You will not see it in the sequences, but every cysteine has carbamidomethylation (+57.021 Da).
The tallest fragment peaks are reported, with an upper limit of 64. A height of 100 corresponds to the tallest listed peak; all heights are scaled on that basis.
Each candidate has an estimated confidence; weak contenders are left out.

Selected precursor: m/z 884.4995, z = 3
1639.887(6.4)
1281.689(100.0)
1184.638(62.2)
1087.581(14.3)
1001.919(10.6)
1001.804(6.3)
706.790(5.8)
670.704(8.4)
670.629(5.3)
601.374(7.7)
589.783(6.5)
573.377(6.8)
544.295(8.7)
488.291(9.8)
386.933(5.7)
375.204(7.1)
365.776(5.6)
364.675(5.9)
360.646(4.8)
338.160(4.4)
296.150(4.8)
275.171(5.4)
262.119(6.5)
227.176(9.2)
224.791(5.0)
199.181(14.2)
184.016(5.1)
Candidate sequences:
- LIFNIIASAIVNTPPPDAMATLLQK | very likely, 90%
Theoretical neutral mass: 2650.4768 Da
Precursor mass error: -0.0 ppm
Share of listed intensity explained: 74%
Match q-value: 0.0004
Observed mass: 2650.477 Da
Ions assigned:
199.181,a2
227.176,b2
262.119,FN internal
275.171,y2
375.204,IFN internal
488.291,b4
544.295,y10++
573.377,a5
601.374,b5
1087.581,y10
1184.638,y11
1281.689,y12

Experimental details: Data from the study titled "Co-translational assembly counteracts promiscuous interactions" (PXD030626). The origin of the sample is Saccharomyces cerevisiae. Sample conditions: material: affinity pull-down eluate. The proteins had been digested by trypsin. For these measurements the instrument was Orbitrap Fusion Lumos. Note that fragments of known charge are reported as if singly charged.